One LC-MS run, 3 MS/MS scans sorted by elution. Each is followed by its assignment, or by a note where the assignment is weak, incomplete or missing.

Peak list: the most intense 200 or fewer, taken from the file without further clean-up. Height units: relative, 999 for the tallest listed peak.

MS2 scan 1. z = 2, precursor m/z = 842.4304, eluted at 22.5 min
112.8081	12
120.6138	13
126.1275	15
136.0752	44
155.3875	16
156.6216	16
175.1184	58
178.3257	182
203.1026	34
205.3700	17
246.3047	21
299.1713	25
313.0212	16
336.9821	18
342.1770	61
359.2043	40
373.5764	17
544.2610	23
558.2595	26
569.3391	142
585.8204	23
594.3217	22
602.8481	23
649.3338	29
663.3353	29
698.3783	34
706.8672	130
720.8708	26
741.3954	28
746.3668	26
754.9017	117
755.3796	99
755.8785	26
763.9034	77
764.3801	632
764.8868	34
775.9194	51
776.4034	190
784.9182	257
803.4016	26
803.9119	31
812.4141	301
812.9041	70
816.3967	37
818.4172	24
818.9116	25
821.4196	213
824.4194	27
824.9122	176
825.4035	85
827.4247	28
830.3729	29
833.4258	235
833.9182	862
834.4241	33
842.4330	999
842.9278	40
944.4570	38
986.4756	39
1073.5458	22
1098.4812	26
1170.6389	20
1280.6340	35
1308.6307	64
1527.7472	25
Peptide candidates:
1) DSYGGPPRREPLPSR (very high)
Modifications: none; Precursor error: -1.6 ppm; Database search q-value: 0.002; Precursor neutral mass: 1682.846 Da
Matched peaks: reporter ion at 126.1275; Imm-Y at 136.0752; y1 at 175.1184; y3-NH3 at 342.1770; y3 at 359.2043; b10++ at 558.2595; y5 at 569.3391; y10++ at 602.8481; b12++ at 663.3353; y6 at 698.3783; y13++ at 741.3954; b14-H2O++ at 746.3668; b14++ at 755.3796; b14++ M+1 at 755.8785; y14-H2O++ at 775.9194; y14-NH3++ at 776.4034; y14++ at 784.9182; b8 at 830.3729; precursor-H2O++ at 833.4258; precursor-NH3++ at 833.9182; precursor-NH3++ M+1 at 834.4241; precursor++ at 842.4330; precursor++ M+1 at 842.9278; b9 at 986.4756; b10-NH3 at 1098.4812; b12-NH3 at 1308.6307

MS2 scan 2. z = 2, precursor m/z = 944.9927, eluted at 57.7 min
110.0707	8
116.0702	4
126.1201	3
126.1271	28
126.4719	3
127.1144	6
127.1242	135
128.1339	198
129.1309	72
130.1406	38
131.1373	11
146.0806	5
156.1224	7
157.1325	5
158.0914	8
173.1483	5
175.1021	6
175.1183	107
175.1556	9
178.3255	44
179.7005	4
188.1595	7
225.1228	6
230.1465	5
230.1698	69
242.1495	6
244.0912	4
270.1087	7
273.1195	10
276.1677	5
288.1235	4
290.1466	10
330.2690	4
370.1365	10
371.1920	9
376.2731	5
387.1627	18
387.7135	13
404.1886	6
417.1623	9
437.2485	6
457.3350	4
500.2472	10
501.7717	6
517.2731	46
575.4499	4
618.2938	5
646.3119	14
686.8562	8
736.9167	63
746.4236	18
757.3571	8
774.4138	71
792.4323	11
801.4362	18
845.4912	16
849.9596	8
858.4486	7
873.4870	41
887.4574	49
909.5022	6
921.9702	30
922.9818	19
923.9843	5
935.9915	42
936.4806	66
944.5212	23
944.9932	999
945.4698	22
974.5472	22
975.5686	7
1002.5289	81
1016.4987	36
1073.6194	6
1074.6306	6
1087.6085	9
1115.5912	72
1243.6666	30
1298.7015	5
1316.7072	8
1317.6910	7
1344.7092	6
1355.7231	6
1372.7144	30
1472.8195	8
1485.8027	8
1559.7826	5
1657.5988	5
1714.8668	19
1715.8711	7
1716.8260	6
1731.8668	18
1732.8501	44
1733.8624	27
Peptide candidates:
1) (tmt)-TNEK(lac)VELQELNDR (moderate)
Precursor neutral mass: 1887.971 Da
Matched peaks: reporter ion at 126.1201; reporter ion at 126.1271; reporter ion at 127.1242; reporter ion at 128.1339; reporter ion at 129.1309; reporter ion at 130.1406; reporter ion at 131.1373; y1-NH3 at 158.0914; y1 at 175.1183; whole tag at 230.1698; int. LQ at 242.1495; int. NE at 244.0912; y2-NH3 at 273.1195; y2 at 290.1466; int. ELQ at 371.1920; y3-NH3 at 387.1627; y3 at 404.1886; y4-NH3 at 500.2472; b6++ at 501.7717; y4 at 517.2731; y5 at 646.3119; b9++ at 686.8562; a4 at 746.4236; y6-NH3 at 757.3571; b4 at 774.4138; a5 at 845.4912; b5 at 873.4870; y7 at 887.4574; precursor-H2O++ at 935.9915; precursor-NH3++ at 936.4806; precursor++ at 944.9932; b6 at 1002.5289; y8 at 1016.4987; b8 at 1243.6666; b9 at 1372.7144; b10 at 1485.8027; b12 at 1714.8668; b12 M+1 at 1715.8711

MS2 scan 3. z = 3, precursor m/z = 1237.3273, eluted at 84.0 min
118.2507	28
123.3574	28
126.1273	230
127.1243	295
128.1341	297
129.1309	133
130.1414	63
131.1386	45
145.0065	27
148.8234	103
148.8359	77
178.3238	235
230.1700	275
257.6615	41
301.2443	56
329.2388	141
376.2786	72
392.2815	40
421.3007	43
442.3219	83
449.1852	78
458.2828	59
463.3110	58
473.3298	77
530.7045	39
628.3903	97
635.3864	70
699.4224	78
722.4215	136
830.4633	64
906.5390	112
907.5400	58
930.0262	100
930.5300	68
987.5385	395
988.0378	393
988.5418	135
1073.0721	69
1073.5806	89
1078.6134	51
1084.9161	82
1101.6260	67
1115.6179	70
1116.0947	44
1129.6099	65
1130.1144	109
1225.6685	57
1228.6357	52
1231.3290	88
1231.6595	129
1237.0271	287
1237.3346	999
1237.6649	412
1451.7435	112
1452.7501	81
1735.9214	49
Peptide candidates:
1) (tmt)-VLGEAMTGISQNAK(tmt)N(deam)GNLPEFGDAISTASK(tmt) isolated at M+1 (high)
Modifications: a TMT 6/10/11-plex tag on the N-terminus, a TMT 6/10/11-plex tag on K14, deamidation on N15 and a TMT 6/10/11-plex tag on K30; Organism: Homo sapiens; Precursor neutral mass: 3708.960 Da (M+1 peak)
Matched peaks: reporter ion at 126.1273; reporter ion at 127.1243; reporter ion at 128.1341; reporter ion at 129.1309; reporter ion at 130.1414; reporter ion at 131.1386; whole tag at 230.1700; a1 at 301.2443; b1 at 329.2388; y1 at 376.2786; b2 at 442.3219; y2 at 463.3110; b4 at 628.3903; y4 at 635.3864; b5 at 699.4224; y5 at 722.4215; b6 at 830.4633; y7 at 906.5390; y7 M+1 at 907.5400; b14++ at 930.0262; b14++ M+1 at 930.5300; b15++ at 987.5385; b15++ M+1 at 988.0378; b15++ M+2 at 988.5418; b17++ at 1073.0721; b17++ M+1 at 1073.5806; y9 at 1078.6134; b9 at 1101.6260; b18++ at 1129.6099; b18++ M+1 at 1130.1144; y10 at 1225.6685; precursor-NH3+++ at 1231.3290; precursor-NH3+++ M+1 at 1231.6595; y12 at 1451.7435; y12 M+1 at 1452.7501; y15 at 1735.9214

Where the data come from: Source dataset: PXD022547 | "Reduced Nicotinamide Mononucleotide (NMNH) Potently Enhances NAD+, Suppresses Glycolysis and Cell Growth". Sample from Homo sapiens. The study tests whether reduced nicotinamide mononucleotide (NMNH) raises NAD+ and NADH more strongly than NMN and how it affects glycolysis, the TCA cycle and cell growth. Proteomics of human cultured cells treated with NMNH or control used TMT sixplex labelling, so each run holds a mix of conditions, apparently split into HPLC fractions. Proteins extracted in 8 M urea, reduced, alkylated, trypsin digested 14 h, TMT sixplex labelled, pooled, desalted, HPLC fractionated; nano-LC-MS/MS on Orbitrap Fusion Lumos in data-dependent acquisition. Conditions of this sample: material: cultured cells. Protein cleavage by trypsin. Instrument used: Orbitrap Fusion Lumos. Fragmentation used: HCD.